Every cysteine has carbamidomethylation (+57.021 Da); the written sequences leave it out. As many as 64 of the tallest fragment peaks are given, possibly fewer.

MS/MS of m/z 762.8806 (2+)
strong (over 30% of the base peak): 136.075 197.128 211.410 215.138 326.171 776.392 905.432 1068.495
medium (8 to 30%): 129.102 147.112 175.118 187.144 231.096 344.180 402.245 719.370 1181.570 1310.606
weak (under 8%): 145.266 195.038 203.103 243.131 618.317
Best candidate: ITEIYEGTSEVQR, 99%
Precursor error: -0.1 ppm | Cleavages seen: 9 of 12 | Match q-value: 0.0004 | Residues the ladder does not order: I1-T2, S9-E10, V11-Q12
Fragment annotation: 1068.495 y9 | 326.171 b3-H2O | 776.392 y7 | 197.128 b2-H2O | 905.432 y8 | 215.138 b2 | 136.075 immonium Y | 344.180 b3 | 231.096 int(TE) | 1181.570 y10 | 175.118 y1 | 187.144 a2 | 1310.606 y11 | 402.245 y3 | 719.370 y6 | 618.317 y5 | 243.131 int(EI) | 203.103 int(TE-CO)

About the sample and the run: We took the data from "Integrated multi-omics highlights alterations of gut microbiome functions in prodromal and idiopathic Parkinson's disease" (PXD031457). Experimental condition: organism: human gut metagenome; material: feces. The digestion used trypsin. MS used: Q Exactive HF.